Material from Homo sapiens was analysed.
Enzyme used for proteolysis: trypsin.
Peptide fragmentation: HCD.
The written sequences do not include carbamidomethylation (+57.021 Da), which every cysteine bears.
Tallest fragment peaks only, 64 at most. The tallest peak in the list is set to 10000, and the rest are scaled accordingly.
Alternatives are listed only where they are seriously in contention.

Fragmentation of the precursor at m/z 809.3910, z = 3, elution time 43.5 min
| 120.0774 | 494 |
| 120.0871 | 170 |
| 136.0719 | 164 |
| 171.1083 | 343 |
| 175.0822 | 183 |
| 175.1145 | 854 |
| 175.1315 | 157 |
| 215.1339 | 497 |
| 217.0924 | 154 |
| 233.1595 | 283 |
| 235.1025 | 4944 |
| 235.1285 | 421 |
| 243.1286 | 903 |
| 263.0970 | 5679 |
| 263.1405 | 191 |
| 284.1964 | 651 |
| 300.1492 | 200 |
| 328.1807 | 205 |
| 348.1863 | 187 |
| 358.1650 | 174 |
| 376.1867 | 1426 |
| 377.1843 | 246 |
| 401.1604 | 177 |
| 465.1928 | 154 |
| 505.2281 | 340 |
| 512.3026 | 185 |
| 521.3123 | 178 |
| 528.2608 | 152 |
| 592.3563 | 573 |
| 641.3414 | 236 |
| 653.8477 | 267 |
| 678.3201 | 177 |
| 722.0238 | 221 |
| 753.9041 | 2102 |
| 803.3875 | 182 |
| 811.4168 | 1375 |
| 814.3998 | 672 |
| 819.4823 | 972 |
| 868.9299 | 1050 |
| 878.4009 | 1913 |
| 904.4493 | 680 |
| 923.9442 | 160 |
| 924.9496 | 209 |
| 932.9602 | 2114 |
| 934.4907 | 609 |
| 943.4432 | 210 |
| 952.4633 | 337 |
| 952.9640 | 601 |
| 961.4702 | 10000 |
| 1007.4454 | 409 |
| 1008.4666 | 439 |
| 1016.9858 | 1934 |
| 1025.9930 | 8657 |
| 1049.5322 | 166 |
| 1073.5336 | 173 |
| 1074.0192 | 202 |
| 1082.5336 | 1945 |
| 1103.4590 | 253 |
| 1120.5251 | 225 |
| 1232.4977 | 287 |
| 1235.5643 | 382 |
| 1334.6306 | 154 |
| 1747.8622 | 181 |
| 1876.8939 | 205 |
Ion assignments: 592.3563 y5, 819.4823 y7, 1049.5322 y9, 653.8477 y11^2, 753.9041 y13^2, 811.4168 y14^2, 868.9299 y15^2, 904.4493 y16^2, 932.9602 y17^2, 961.4702 y18^2, 1025.9930 y19^2, 1082.5336 y20^2, 722.0238 y20^3, 376.1867 b3, 505.2281 b4, 952.4633 y18-H2O^2, 952.9640 y18-NH3^2, 1016.9858 y19-H2O^2, 1073.5336 y20-H2O^2, 1074.0192 y20-NH3^2, 803.3875 prec-H2O^3
Interpretation: DFIEGGADDSITRDDNIAAFKR
Chance of being right: 0.99
Calculated mass: 2425.1510 Da | Error: +0.1 ppm | From protein: 2-Hydroxyacid oxidase 2 (HAO2, Q9NYQ3) | Protein positions: 23-44 | Taxon: Homo sapiens